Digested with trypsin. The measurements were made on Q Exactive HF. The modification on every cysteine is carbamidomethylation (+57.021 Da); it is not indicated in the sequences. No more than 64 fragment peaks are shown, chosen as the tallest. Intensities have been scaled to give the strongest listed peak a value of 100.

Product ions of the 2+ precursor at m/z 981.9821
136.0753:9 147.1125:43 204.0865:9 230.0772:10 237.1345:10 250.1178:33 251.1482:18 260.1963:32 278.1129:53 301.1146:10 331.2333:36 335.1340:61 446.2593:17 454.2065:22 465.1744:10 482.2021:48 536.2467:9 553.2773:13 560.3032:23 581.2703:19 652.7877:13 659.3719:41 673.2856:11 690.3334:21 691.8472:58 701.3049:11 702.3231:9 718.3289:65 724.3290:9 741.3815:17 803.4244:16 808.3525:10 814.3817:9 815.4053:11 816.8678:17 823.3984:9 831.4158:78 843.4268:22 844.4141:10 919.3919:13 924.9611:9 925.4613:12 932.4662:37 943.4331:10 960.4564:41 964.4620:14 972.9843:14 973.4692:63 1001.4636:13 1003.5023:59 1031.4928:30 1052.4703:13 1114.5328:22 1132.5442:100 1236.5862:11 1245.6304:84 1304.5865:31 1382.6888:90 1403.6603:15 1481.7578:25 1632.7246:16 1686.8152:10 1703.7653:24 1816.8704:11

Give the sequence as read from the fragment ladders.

The precursor has m/z 981.9821 and charge 2+, which gives a neutral mass of 1961.950 Da.

y ladder, read from the C-terminal end, beginning with water plus a proton (19.018):
y1 147.1125: +128.0947 = K
y2 260.1963: +113.0838 = L/I
y3 331.2333: +71.0370 = A
y4 446.2593: +115.0260 = D
y5 560.3032: +114.0439 = N
y6 659.3719: +99.0687 = V
y? 932.4662: +273.0943 = a gap (could be S + W, in either order)
y? 1003.5023: +71.0361 = A
y? 1245.6304: +242.1281 = a gap (could be E + L/I, or K + N, in either order)
y? 1382.6888: +137.0584 = H
y? 1481.7578: +99.0690 = V
From the final y ion to the full peptide (MH+): 481.20 = a gap, not read here

In the b series, reading runs from the N-terminus and begins at a proton (1.007):
b2 278.1129: +277.1056 = a gap (could be N + Y, in either order)
b3 335.1340: +57.0211 = G
b4 482.2021: +147.0681 = F
b5 581.2703: +99.0682 = V
b6 718.3289: +137.0586 = H
b7 831.4158: +113.0869 = L/I
b8 960.4564: +129.0406 = E
b9 1031.4928: +71.0364 = A
b10 1132.5442: +101.0514 = T
b12 1304.5865: +172.0423 = a gap (could be D + G, in either order)
b13 1403.6603: +99.0738 = V
b15 1632.7246: +229.0643 = a gap (could be D + N, in either order)
b16 1703.7653: +71.0407 = A
From the end of the b ladder to the whole peptide (MH+, less water): 241.18 = a gap (could be K + L/I, in either order)

Putting the steps together: <gap 277.1056>GFVHLEAT<gap 172.0423>VNDALK. This is not a full sequence. Read L as L or I.

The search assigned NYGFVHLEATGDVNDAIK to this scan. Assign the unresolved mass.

277.1056 = NY (calculated 277.106)
172.0423 = GD (calculated 172.048)
Peptide mass: 1961.948 Da (calculated).

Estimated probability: 0.99
Fragment annotation: 1132.5442 = b10; 1382.6888 = y13; 1245.6304 = y12; 831.4158 = b7; 718.3289 = b6; 973.4692 = precursor-NH3++; 335.1340 = b3; 1003.5023 = y10; 691.8472 = y13++; 278.1129 = b2; 482.2021 = b4; 147.1125 = y1; 659.3719 = y6; 960.4564 = b8; 932.4662 = y9; 331.2333 = y3; 250.1178 = a2; 260.1963 = y2; 1304.5865 = b12; 1031.4928 = b9; 1481.7578 = y14; 1703.7653 = b16; 560.3032 = y5; 843.4268 = y16++; 454.2065 = a4; 1114.5328 = b10-H2O; 690.3334 = a6; 581.2703 = b5; 251.1482 = internal HL; 446.2593 = y4; 816.8678 = b15++; 741.3815 = y14++; 1632.7246 = b15; 1403.6603 = b13; 553.2773 = a5; 925.4613 = y17++ M+1; 701.3049 = b6-NH3; 465.1744 = b4-NH3; 808.3525 = b15-NH3++; 230.0772 = internal ND; 943.4331 = b8-NH3; 237.1345 = internal VH; 301.1146 = internal NDA; 814.3817 = b7-NH3; 924.9611 = y17++; 136.0753 = imm(Y)